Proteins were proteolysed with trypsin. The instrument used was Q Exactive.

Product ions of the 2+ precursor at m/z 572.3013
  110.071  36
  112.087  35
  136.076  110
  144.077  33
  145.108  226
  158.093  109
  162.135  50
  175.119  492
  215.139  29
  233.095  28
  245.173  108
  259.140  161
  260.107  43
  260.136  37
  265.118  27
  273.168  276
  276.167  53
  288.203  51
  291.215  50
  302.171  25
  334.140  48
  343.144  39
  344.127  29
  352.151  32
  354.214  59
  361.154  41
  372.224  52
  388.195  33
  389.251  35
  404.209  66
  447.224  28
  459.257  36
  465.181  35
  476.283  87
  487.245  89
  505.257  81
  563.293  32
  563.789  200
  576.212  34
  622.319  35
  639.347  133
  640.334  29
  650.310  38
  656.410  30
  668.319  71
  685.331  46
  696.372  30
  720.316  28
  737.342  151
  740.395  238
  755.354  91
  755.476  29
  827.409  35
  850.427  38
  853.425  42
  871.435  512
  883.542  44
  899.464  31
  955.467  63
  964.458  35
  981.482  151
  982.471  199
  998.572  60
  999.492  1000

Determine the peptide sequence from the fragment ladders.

The precursor at m/z 572.3013, charge 2+, has a neutral mass of 1142.588 Da.

y fragments, read from the C-terminus, starting with one water and one proton (19.018):
y1 175.119: +156.101 = R
y2 276.167: +101.048 = T
y3 389.251: +113.084 = L/I
y4 476.283: +87.032 = S
y5 639.347: +163.064 = Y
y6 740.395: +101.048 = T
y7 871.435: +131.040 = M
Subtracting the last y ion from MH+: 272.16 = Q with the terminal +144.10

b fragments, read from the N-terminus, starting with one proton (1.007):
b1 273.168: +272.161 = Q with the terminal +144.10
b2 404.209: +131.041 = M
b3 505.257: +101.048 = T
b4 668.319: +163.062 = Y
b5 755.354: +87.035 = S
From the last b ion to the whole peptide (MH+, less water): 370.23 = residues not identified by this step

Assigned peptide (+144.10)-QMTYSLTR, theoretical mass 1142.588 Da. Caveat: nothing in these steps tells L from I.

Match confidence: 99%
Peak annotations:
m/z 871.44: y7
m/z 175.12: y1
m/z 273.17: b1
m/z 740.40: y6
m/z 145.11: whole tag
m/z 563.79: precursor-17^2
m/z 259.14: y2-17
m/z 737.34: b5-18
m/z 639.35: y5
m/z 136.08: immonium Y
m/z 158.09: y1-17
m/z 245.17: a1
m/z 755.35: b5
m/z 487.25: b3-18
m/z 476.28: y4
m/z 505.26: b3
m/z 668.32: b4
m/z 404.21: b2
m/z 276.17: y2
m/z 372.22: y3-17
m/z 334.14: int TYS-18
m/z 853.43: y7-18
m/z 850.43: b6-18
m/z 650.31: b4-18
m/z 459.26: y4-17
m/z 389.25: y3
m/z 622.32: y5-17
m/z 112.09: immonium R-17
m/z 563.29: precursor-18^2
m/z 352.15: int TYS
m/z 215.14: int LT
m/z 233.10: int MT
m/z 265.12: int TY
m/z 302.17: int SLT